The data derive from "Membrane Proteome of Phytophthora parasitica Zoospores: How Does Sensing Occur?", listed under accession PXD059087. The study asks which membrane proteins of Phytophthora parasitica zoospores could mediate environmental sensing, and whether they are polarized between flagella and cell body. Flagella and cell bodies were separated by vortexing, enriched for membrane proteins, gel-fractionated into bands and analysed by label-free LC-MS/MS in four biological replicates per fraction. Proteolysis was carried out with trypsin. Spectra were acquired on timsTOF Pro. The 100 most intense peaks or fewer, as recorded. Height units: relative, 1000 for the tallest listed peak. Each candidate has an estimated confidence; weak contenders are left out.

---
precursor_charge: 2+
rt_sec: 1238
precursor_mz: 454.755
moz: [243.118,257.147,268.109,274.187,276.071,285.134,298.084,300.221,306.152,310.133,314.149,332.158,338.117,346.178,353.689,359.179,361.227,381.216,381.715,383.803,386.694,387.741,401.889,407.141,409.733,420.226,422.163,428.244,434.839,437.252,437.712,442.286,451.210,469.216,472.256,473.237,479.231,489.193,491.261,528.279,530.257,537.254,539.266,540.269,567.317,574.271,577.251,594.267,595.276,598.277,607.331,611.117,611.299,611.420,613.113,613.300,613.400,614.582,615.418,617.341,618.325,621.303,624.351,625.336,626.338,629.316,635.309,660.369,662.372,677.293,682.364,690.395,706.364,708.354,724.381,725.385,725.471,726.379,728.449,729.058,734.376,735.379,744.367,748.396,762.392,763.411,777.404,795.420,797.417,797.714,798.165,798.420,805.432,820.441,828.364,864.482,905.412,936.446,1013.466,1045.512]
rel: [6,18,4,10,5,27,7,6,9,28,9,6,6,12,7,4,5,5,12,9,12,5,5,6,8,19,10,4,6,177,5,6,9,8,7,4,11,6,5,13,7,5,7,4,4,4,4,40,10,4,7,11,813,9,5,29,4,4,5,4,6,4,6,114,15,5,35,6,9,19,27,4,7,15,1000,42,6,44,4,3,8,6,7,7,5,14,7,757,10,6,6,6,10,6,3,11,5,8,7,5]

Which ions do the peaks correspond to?
- 274.187: y2 +VR
- 437.252: y3 +Y
- 611.299: y4 +C[Propionamide]
- 306.152: y4++
- 724.381: y5 +I
- 795.420: y6 +A
- 472.256: b4
- 734.376: b6 +YV
- 420.226: y3-NH3
- 594.267: y4-NH3
- 338.117: int C[Propionamide]Y
- 595.276: y4-NH3 isotope
- 725.385: y5 isotope
- 735.379: b6 isotope

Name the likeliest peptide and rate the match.
LAIC[Propionamide]YVR
Estimated confidence: 90%
Close rivals: nothing close

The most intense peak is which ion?
m/z: 724.381 | Ion: y5 | Description: the last 5 residues (ICYVR), charge 1+

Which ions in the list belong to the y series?
y2, y3, y4, y5 and y6.

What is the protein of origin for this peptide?
Clathrin heavy chain (L915_08423, W2GVQ7), residues 1243 to 1249 (shared; other genes: 1).

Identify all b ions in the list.
b4 and b6.